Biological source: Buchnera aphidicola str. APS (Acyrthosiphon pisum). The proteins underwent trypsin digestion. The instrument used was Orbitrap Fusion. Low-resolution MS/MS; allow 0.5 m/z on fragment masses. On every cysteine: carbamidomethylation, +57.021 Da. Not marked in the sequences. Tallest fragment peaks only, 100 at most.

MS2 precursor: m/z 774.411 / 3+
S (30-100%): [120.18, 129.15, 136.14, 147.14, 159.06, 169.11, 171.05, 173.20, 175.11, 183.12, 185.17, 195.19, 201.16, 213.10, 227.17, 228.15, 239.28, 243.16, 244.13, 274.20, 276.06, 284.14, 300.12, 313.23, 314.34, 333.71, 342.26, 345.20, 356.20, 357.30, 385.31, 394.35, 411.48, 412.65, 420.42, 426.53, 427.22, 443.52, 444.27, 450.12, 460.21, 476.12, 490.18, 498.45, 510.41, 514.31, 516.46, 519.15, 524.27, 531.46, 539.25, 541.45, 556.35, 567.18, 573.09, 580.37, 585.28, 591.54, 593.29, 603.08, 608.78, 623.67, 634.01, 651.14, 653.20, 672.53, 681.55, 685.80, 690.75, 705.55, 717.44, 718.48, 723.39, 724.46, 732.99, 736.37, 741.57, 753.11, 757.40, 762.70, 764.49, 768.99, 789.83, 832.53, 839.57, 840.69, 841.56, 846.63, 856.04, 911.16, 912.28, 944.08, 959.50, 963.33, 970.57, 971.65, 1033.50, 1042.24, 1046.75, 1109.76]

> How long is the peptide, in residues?
Its length is 21 residues.

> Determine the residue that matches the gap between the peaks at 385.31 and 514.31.
The difference is 129.00, which corresponds to glutamate (E), residue mass 129.04.

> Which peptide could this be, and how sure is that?
THEGILM[Oxidation]TPLIEGGDVKEPLR
P(correct): 0.99
Runners-up: -

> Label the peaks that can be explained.
175.11 y1
239.28 b2
385.31 y3
514.31 y4
741.57 y6
762.70 y14++
840.69 b16++
970.57 y9
1042.24 y19++